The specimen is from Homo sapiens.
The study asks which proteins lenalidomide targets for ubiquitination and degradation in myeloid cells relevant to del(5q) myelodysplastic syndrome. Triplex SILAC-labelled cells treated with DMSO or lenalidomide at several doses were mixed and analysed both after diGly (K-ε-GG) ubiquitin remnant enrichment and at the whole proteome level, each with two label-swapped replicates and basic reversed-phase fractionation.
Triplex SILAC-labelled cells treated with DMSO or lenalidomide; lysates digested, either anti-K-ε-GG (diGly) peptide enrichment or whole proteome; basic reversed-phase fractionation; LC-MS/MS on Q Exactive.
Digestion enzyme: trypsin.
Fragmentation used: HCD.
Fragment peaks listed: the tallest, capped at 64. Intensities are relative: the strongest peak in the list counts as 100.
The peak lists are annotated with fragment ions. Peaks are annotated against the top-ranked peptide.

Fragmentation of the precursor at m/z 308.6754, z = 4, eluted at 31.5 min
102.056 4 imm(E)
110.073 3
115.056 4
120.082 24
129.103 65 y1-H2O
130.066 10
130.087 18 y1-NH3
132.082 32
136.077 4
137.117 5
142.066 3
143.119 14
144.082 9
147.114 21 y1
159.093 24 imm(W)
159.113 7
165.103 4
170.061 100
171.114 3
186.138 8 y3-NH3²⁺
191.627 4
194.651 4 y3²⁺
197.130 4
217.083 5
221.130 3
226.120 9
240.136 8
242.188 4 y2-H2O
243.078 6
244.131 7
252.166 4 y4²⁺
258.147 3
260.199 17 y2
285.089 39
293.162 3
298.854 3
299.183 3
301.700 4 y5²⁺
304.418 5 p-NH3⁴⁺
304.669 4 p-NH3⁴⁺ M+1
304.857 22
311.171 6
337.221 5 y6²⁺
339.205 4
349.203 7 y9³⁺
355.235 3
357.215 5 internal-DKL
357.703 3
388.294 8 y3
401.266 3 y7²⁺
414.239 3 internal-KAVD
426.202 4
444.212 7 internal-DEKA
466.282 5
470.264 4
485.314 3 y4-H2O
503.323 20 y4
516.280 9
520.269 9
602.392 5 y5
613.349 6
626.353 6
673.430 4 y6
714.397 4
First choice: WDEKAVDKLK
ID confidence: near certain, 99%
Calculated mass: 1230.6608 Da; Mass error: +9.4 ppm; Intensity explained: 38%; Source protein: Structural maintenance of chromosomes protein 1A (SMC1A, Q14683); Measured neutral mass: 1230.672 Da; Residues whose order the peaks leave open: D2-E3